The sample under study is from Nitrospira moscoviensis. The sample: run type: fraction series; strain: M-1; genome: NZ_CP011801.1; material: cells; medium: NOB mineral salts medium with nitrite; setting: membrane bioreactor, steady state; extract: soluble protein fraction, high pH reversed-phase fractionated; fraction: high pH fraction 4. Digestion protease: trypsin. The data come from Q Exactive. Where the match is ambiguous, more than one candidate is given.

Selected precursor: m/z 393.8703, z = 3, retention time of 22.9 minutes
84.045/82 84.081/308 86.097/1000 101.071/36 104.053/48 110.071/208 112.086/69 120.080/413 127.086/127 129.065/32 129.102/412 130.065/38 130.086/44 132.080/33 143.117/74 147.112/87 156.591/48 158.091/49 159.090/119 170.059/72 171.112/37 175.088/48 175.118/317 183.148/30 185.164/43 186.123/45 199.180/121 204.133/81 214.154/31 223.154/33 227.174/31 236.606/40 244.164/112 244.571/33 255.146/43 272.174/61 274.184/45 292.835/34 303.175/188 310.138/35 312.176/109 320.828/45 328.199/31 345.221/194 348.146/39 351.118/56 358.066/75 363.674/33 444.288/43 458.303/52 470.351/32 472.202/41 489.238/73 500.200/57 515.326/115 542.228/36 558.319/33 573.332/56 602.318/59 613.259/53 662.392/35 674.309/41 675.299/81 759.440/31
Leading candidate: ENHHFGIAVR
Match confidence: 99%
Also possible: none
Modified residues: none
Molecular formula: C52H78N18O14
Theoretical neutral mass: 1178.5945 Da
Error: -4.6 ppm
Intensity explained: 45%
Backbone bonds with an ion: 6 of 9
Neutral mass: 1178.589 Da
Assigned peaks:
84.05,immonium E-H2O
86.10,immonium L/I
110.07,immonium H
112.09,immonium R-NH3
120.08,immonium F
143.12,internal GI-CO
158.09,y1-NH3
171.11,internal GI
175.12,y1
274.18,y2
328.20,y3-NH3
345.22,y3
458.30,y4
500.20,b4-H2O
515.33,y5
662.39,y6